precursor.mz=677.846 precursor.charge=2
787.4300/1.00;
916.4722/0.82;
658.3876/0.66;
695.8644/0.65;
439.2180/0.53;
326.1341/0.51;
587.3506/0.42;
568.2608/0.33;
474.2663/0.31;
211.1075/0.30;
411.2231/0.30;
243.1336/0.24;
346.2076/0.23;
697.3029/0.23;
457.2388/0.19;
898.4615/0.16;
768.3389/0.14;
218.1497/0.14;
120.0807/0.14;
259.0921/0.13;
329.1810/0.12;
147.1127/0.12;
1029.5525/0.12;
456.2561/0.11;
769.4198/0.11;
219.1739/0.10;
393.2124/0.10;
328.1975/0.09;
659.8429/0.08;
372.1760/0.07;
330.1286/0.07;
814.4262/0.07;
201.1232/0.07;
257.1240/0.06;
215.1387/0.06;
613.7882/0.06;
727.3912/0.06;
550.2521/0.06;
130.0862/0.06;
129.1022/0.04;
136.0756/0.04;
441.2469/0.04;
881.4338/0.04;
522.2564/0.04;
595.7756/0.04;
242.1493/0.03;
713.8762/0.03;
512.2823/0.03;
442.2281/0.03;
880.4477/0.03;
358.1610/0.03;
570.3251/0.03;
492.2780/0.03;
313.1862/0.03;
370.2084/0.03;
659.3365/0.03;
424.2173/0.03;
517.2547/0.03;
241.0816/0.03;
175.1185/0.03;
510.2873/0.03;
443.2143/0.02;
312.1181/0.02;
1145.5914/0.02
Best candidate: LN[-17.0265]DLEEALQQAK, likely, 75%; anything else, long shot, 25%
Peak assignments:
787.4300/1.00 y7;
916.4722/0.82 y8;
658.3876/0.66 y6;
695.8644/0.65 unassigned;
439.2180/0.53 b4;
326.1341/0.51 b3;
587.3506/0.42 y5;
568.2608/0.33 b5;
474.2663/0.31 y4;
211.1075/0.30 b2;
411.2231/0.30 a4;
243.1336/0.24 int(LE);
346.2076/0.23 y3;
697.3029/0.23 b6;
457.2388/0.19 y4-NH3;
898.4615/0.16 y8-H2O;
768.3389/0.14 b7;
218.1497/0.14 y2;
120.0807/0.14 unassigned;
259.0921/0.13 int(EE);
329.1810/0.12 y3-NH3;
147.1127/0.12 y1;
1029.5525/0.12 y9;
456.2561/0.11 y4-H2O;
769.4198/0.11 y7-H2O;
219.1739/0.10 unassigned;
393.2124/0.10 unassigned;
328.1975/0.09 y3-H2O;
659.8429/0.08 unassigned;
372.1760/0.07 int(LEE);
330.1286/0.07 int(EEA);
814.4262/0.07 unassigned;
201.1232/0.07 y2-NH3;
257.1240/0.06 int(QQ);
215.1387/0.06 int(LE-CO);
613.7882/0.06 unassigned;
727.3912/0.06 unassigned;
550.2521/0.06 b5-H2O;
130.0862/0.06 y1-NH3;
129.1022/0.04 y1-H2O;
136.0756/0.04 unassigned;
441.2469/0.04 int(ALQQ);
881.4338/0.04 unassigned;
522.2564/0.04 unassigned;
595.7756/0.04 unassigned;
242.1493/0.03 int(LQ);
713.8762/0.03 unassigned;
512.2823/0.03 unassigned;
442.2281/0.03 int(EALQ);
880.4477/0.03 unassigned;
358.1610/0.03 int(DLE);
570.3251/0.03 y5-NH3;
492.2780/0.03 unassigned;
313.1862/0.03 int(ALQ);
370.2084/0.03 int(LQQ);
659.3365/0.03 unassigned;
424.2173/0.03 unassigned;
517.2547/0.03 unassigned;
241.0816/0.03 int(EE-H2O);
175.1185/0.03 unassigned;
510.2873/0.03 unassigned;
443.2143/0.02 int(LEEA);
312.1181/0.02 int(EEA-H2O);
1145.5914/0.02 unassigned

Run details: This one is from Homo sapiens. Glomeruli were laser-microdissected from formalin-fixed kidney allograft biopsies to characterise the glomerular proteome of active and chronic active antibody-mediated rejection compared with stable graft controls. Each biopsy was analysed in duplicate by label-free proteomics. Conditions of this sample: material: laser-microdissected glomeruli from FFPE kidney allograft biopsy. Proteins were cut into peptides with trypsin. Acquisition instrument: Orbitrap Fusion Lumos.